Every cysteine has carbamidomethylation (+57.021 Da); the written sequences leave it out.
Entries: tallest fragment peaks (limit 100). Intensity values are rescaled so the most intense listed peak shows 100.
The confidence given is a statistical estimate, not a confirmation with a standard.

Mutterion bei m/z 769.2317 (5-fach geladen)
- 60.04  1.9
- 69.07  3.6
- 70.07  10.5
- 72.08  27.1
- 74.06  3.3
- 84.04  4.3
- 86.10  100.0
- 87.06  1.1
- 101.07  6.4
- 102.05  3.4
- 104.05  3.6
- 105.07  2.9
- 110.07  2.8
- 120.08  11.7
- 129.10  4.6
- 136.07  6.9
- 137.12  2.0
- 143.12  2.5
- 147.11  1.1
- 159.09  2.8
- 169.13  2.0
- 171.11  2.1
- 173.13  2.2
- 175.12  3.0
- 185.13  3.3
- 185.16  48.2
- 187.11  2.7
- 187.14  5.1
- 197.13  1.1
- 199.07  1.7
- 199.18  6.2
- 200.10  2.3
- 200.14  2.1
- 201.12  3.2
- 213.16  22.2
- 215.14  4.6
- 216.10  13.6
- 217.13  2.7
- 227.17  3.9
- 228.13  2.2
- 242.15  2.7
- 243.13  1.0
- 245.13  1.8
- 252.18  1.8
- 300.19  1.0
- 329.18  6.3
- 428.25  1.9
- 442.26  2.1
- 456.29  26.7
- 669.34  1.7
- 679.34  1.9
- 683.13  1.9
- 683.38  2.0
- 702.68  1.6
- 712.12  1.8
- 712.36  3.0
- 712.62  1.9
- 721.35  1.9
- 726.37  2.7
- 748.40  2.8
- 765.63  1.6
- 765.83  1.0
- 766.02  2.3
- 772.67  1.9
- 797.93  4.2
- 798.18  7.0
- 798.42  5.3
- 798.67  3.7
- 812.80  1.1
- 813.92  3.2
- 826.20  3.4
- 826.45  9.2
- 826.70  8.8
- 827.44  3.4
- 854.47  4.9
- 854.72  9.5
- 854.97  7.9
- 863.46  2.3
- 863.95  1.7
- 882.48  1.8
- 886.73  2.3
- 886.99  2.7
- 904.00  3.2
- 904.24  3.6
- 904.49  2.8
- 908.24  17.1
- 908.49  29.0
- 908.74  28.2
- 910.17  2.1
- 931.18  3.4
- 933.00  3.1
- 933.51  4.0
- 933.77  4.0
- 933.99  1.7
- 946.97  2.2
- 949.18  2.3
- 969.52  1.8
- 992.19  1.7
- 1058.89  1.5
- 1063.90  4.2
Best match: IVSQLLTLMDGLKQRAHVIVMAATNRPNSIDPALR (0.90)
Precursor error: +1.0 ppm
Intensity explained: 56%
Organism: Homo sapiens
Peak labels: 86.10 [imm(L/I)] | 185.16 [a2] | 72.08 [imm(V)] | 456.29 [y4] | 213.16 [b2] | 216.10 [internal-SQ] | 70.07 [imm(P)] | 101.07 [imm(Q)] | 329.18 [internal-SQL] | 199.18 [internal-LL-CO] | 187.14 [internal-LT-CO] | 215.14 [internal-LT] | 84.04 [imm(Q-NH3)] | 227.17 [internal-LL] | 104.05 [imm(M)] | 185.13 [internal-AL] | 74.06 [imm(T)] | 201.12 [internal-SI] | 813.92 [y15 2+] | 175.12 [y1] | 748.40 [y14 2+] | 110.07 [imm(H)] | 187.11 [internal-VS] | 217.13 [internal-LM-CO] | 242.15 [internal-QL] | 143.12 [internal-GL-CO] | 173.13 [internal-SI-CO] | 442.26 [internal-SQLL] | 910.17 [y25 3+] | 171.11 [internal-GL] | 428.25 [b4] | 60.04 [imm(S)] | 245.13 [internal-LM] | 969.52 [y18 2+] | 992.19 [y27 3+] | 765.63 [p-H2O 5+] | 197.13 [internal-LT-H2O] | 87.06 [imm(N)] | 765.83 [p-H2O 5+ 13C] | 300.19 [b3]

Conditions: The specimen is from Homo sapiens. Conditions of this sample: strain: U2OS; material: cells; method: SILAC labelling, Q Exactive. Digestion enzyme: trypsin. Fragmentation was carried out by HCD.